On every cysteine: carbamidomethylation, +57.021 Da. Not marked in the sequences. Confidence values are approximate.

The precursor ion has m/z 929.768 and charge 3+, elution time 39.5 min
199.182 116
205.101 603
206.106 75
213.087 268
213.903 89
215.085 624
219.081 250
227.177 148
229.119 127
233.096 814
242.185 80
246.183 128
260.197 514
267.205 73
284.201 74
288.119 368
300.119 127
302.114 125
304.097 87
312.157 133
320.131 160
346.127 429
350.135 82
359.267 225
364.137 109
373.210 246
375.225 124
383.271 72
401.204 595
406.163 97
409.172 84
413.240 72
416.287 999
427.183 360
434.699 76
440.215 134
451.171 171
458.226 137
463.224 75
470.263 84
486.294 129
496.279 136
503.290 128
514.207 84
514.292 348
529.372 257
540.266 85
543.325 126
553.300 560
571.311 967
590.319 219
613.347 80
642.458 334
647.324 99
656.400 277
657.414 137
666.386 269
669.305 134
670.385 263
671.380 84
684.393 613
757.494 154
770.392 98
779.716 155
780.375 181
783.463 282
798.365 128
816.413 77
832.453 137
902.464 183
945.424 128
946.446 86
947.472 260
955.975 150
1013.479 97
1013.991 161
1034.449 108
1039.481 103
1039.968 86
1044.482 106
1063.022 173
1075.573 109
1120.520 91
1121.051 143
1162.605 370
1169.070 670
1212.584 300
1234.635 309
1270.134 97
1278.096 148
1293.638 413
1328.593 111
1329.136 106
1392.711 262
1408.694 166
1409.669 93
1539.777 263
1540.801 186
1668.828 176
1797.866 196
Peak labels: y(2) at 260.20, y(3) at 375.23, y(5) at 503.29, y(6) at 590.32, y(8) at 832.45, y(9) at 947.47, y(10) at 1075.57, y(11) at 1162.61, y(12) at 1293.64, y(12)^2 at 647.32, y(13) at 1392.71, y(14) at 1539.78, y(14)^2 at 770.39, y(15) at 1668.83, y(16) at 1797.87, y(17)^2 at 955.98, y(18)^2 at 1013.48, y(19)^2 at 1063.02, y(20)^2 at 1120.52, y(21)^2 at 1169.07, y(22)^2 at 1212.58, y(23)^2 at 1278.10, b(2) at 233.10, b(3) at 364.14, b(4) at 451.17, y(2)-H2O at 242.19, b(2)-H2O at 215.09, b(3)-H2O at 346.13, b(18)-NH3^2 at 1034.45, a(2) at 205.10, internal-SPD at 300.12, internal-PDV at 312.16, internal-TMS at 320.13, internal-EEF at 406.16, internal-PDVD at 427.18, internal-PDVDL at 540.27, a(2) iso1 at 206.11
Best candidate: MTMSPDVDLEEFVMSKDELSGADIK
Estimated confidence: almost certain
Modified residues: none
Molecular formula: C118H191N27O44S3
Monoisotopic mass: 2786.2700 Da
Bond coverage: 20 of 24
Measured neutral mass: 2786.282 Da

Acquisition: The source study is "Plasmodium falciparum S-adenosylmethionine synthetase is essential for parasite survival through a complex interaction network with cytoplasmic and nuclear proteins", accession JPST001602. The sample: organism: Plasmodium falciparum; strain: NF54; extract: streptavidin pull-down of biotinylated proteins; method: nanoLC-MS/MS Orbitrap Exploris 480 DDA positive mode. Proteolysis was carried out with trypsin. Fragmentation method: HCD.